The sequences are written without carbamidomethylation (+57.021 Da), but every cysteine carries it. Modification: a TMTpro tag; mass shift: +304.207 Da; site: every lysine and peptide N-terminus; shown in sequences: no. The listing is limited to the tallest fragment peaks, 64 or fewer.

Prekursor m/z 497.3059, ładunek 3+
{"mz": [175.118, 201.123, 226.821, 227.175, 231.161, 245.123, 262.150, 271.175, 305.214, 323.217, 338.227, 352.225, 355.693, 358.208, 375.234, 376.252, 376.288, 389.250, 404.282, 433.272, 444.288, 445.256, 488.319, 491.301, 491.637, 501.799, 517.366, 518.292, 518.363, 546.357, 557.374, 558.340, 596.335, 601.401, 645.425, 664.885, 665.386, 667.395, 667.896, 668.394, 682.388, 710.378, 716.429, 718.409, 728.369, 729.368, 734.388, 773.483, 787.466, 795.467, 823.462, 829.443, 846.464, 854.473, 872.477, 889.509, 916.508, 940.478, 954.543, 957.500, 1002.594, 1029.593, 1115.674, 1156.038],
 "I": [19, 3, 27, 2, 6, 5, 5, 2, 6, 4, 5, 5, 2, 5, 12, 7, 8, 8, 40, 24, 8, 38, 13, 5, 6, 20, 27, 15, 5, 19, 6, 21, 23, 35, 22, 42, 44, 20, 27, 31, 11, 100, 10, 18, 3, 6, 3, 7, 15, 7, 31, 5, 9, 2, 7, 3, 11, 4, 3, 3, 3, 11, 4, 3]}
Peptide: RIEADLLLSR (99%)
Modifications: only the fixed ones
Chemical formula: C59[13C]7H117N17[15N]2O19
Monoisotopic mass: 1488.8949 Da
Precursor error: +0.7 ppm
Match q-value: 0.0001
Taxon: Bdellovibrio bacteriovorus
Observed mass: 1488.896 Da
Order not shown by the fragments: none
Fragment ions: y1 = 175.118; b1++ = 231.161; y2-NH3 = 245.123; y2 = 262.150; whole tag = 305.214; b3++ = 352.225; y3-NH3 = 358.208; y3 = 375.234; b5++ = 445.256; y4 = 488.319; p-H2O+++ = 491.301; p-H2O+++ isotope = 491.637; b6++ = 501.799; b2-NH3 = 557.374; b7++ = 558.340; y5 = 601.401; y6 = 716.429; y7 = 787.466; b5-NH3 = 872.477; b5 = 889.509; y8 = 916.508; b6 = 1002.594; y9 = 1029.593; b7 = 1115.674
Another precursor seems to contribute: VIQQSIETIR, charge 3, m/z 497.63; its peaks: y3 = 389.250; b2 = 517.366; y4 = 518.292; b3 = 645.425; y6 = 718.409; b4 = 773.483; y7 = 846.464

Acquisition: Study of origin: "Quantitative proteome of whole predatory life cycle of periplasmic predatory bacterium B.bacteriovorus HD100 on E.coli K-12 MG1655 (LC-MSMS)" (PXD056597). Organism of origin: Bdellovibrio bacteriovorus HD100. The sample: strain: HD100 and K-12 MG1655; material: cell pellet; genotype: wild type; medium: Ca/HEPES buffer. Proteins were proteolysed with trypsin. Which instrument? Orbitrap Fusion Lumos.